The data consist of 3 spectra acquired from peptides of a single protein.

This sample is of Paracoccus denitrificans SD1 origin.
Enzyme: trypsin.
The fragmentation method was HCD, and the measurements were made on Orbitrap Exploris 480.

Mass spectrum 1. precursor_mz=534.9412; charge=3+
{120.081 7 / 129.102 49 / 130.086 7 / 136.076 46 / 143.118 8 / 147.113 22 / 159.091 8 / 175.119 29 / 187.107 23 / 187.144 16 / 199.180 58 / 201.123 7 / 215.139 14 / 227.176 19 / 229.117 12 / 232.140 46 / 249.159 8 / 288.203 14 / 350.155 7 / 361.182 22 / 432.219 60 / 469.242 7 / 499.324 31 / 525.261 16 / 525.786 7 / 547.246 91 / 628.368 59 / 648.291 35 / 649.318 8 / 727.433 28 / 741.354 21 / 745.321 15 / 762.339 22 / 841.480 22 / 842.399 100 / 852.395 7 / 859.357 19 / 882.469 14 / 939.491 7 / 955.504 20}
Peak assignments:
175.12  y1
232.14  y2
361.18  y3
432.22  y4
547.25  y5
648.29  y6
762.34  y7
499.32  b5
628.37  b6
727.43  b7
841.48  b8
859.36  y8-17
187.14  internal LT-28
201.12  internal TV
215.14  internal LT
229.12  internal VE
Best candidate: KGLTVEVNNTDAEGR
Match probability: 99%
Alternative assignments: nothing close

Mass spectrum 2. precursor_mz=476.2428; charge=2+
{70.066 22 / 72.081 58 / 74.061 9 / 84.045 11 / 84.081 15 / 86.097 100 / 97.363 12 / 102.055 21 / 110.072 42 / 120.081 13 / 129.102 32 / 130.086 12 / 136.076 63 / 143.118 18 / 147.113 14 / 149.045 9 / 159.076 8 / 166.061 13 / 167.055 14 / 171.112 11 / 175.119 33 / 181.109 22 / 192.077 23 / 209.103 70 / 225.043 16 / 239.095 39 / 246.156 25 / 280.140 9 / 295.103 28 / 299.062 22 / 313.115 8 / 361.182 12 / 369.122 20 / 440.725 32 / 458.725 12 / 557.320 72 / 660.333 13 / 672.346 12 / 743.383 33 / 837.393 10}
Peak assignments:
175.12  y1
557.32  y4
672.35  y5
743.38  y6
440.73  y7^2
209.10  b2
280.14  b3
181.11  a2
70.07  imm. P
72.08  imm. V
110.07  imm. H
Best candidate: AHADPVWR
Match probability: 99%
Alternative assignments: nothing close

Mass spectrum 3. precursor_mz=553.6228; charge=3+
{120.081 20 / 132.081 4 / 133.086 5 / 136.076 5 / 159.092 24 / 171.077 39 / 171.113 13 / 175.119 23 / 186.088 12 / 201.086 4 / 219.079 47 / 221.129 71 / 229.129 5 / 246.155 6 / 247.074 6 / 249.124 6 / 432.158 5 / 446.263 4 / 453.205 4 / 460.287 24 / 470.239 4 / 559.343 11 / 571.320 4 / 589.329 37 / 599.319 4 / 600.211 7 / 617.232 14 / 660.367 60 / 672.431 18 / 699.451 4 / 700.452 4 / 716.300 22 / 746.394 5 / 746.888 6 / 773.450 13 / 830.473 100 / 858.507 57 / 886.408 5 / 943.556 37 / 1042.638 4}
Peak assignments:
175.12  y1
246.16  y2
460.29  y4
589.33  y5
660.37  y6
773.45  y7
830.47  y8
943.56  y9
247.07  b2
432.16  b5
617.23  b7
716.30  b8
886.41  b10
229.13  y2-17
571.32  y5-18
600.21  b7-17
219.08  a2
171.11  internal LG
186.09  internal AN
201.09  internal AE
Best candidate: DMGGAANVLGLAETLAR
Match probability: 99%
Alternative assignments: nothing close

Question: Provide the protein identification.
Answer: Leucyl aminopeptidase (Pden_2707, A1B5J7).

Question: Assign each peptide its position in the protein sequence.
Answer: DMGGAANVLGLAETLAR (256-272), KGLTVEVNNTDAEGR (307-321), AHADPVWR (377-384).

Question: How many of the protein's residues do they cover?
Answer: 40 of its 467 residues (9%).